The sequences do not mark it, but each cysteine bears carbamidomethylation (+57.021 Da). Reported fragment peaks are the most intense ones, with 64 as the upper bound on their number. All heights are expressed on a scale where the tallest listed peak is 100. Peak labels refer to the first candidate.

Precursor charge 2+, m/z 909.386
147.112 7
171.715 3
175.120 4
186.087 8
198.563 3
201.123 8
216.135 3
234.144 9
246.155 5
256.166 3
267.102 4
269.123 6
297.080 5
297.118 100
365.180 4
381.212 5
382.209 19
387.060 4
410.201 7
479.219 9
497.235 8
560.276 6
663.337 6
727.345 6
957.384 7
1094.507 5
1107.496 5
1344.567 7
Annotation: 147.112 = y1; 186.087 = internal GQ; 201.123 = internal IS; 216.135 = y2-H2O; 234.144 = y2; 269.123 = a3; 297.118 = b3; 381.212 = y3; 382.209 = a4; 410.201 = b4; 479.219 = b5-H2O; 497.235 = b5; 727.345 = y6; 1344.567 = y12-CH4SO
Suggested sequence: (pyro)-QGQISSNYDDAM(ox)QFSK
Confidence: 99%
Next best: none close
Modified residues: cyclisation to pyroglutamate on the N-terminus and oxidation on M12 | Explained intensity: 76% | Bond coverage: 7 of 15 | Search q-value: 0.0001 | Species: Homo sapiens | Precursor neutral mass: 1816.757 Da | Stretches of unproven order: Q1-Q3, S6-D10, A11-Q13

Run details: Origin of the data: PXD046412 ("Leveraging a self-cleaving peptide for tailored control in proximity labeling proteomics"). The specimen is from Homo sapiens. Experimental condition: material: cells; extract: streptavidin pull-down of biotinylated proteins. Protease: trypsin. Instrument used: Q Exactive HF. Note that fragments of known charge are reported as if singly charged.